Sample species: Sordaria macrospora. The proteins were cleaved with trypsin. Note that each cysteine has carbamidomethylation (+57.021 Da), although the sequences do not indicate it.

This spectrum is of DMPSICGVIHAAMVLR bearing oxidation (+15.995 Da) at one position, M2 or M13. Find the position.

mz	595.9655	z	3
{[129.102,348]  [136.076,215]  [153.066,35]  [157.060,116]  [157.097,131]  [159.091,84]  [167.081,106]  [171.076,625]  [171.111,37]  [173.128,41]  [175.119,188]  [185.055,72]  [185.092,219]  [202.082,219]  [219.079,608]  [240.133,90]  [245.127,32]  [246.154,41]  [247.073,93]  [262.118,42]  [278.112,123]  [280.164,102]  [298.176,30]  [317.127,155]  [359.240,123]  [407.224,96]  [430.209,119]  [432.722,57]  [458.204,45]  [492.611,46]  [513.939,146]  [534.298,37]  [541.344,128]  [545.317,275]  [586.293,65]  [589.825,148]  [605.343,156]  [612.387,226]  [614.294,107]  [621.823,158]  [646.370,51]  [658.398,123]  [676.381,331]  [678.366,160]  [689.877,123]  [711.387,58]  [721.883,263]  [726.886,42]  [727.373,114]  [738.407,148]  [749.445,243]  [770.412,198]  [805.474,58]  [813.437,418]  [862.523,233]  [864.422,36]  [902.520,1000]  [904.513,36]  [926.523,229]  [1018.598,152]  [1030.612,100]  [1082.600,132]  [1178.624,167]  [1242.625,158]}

The observation of y6+ at 676.381, y13++ at 721.883 and y7+ at 813.437 is consistent with M13 and inconsistent with M2. The modification is placed on M13, which gives DMPSICGVIHAAM[+15.9949]VLR.

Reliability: almost certain
Peak labels:
y1+ 175.119
a2+ 219.079
b2+ 247.073
int. PSI-H2O 280.164
int. PSI 298.176
int. CGV 317.127
y7++ 407.224
int. ICGV 430.209
int. PSIC 458.204
y14+++ 513.939
y4+ 534.298
y5-CH4SO+ 541.344
y11-CH4SO++ 589.825
y5+ 605.343
int. PSICGV 614.294
y11++ 621.823
y12-CH4SO++ 646.370
y6+ 676.381
y12++ 678.366
y13++ 721.883
y14-CH4SO++ 738.407
y7-CH4SO+ 749.445
y14++ 770.412
y7+ 813.437
y8-CH4SO+ 862.523
y8+ 926.523
y10+ 1082.600
y11+ 1242.625